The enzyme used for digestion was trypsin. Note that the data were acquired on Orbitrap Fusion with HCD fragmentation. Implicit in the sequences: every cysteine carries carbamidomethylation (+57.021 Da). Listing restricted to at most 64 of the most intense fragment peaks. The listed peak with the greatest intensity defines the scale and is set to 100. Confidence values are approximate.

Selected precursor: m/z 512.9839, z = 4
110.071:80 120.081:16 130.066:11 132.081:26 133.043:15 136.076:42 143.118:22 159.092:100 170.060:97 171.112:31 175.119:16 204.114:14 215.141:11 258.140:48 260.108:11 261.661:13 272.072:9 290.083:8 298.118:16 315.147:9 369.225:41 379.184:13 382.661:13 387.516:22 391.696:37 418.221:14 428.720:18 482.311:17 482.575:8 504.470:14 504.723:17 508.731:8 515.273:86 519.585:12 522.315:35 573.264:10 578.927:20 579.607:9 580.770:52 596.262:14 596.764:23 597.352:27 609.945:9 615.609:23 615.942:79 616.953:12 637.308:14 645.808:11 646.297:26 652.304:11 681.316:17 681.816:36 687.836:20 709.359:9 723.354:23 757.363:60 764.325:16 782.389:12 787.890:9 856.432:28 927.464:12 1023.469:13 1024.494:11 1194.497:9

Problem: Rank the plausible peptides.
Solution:
1. WQCEATLHGEQGHPWGR, 0.99

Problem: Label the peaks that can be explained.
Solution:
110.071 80 imm(H)
120.081 16 n/a
130.066 11 n/a
132.081 26 n/a
133.043 15 imm(C(cam))
136.076 42 n/a
143.118 22 n/a
159.092 100 imm(W)
170.060 97 n/a
171.112 31 n/a
175.119 16 y1
204.114 14 n/a
215.141 11 n/a
258.140 48 y4^2
260.108 11 n/a
261.661 13 n/a
272.072 9 n/a
290.083 8 n/a
298.118 16 b2-NH3
315.147 9 b2
369.225 41 n/a
379.184 13 n/a
382.661 13 n/a
387.516 22 y10^3
391.696 37 n/a
418.221 14 y3
428.720 18 n/a
482.311 17 n/a
482.575 8 y13^3
504.470 14 n/a
504.723 17 b8-H2O^2
508.731 8 parent-NH3^4
515.273 86 y4
519.585 12 n/a
522.315 35 n/a
573.264 10 n/a
578.927 20 y15^3
579.607 9 n/a
580.770 52 y10^2
596.262 14 n/a
596.764 23 n/a
597.352 27 n/a
609.945 9 n/a
615.609 23 n/a
615.942 79 n/a
616.953 12 n/a
637.308 14 y11^2
645.808 11 n/a
646.297 26 n/a
652.304 11 n/a
681.316 17 n/a
681.816 36 n/a
687.836 20 y12^2
709.359 9 y6
723.354 23 y13^2
757.363 60 n/a
764.325 16 n/a
782.389 12 n/a
787.890 9 y14^2
856.432 28 n/a
927.464 12 n/a
1023.469 13 y9
1024.494 11 n/a
1194.497 9 b10-H2O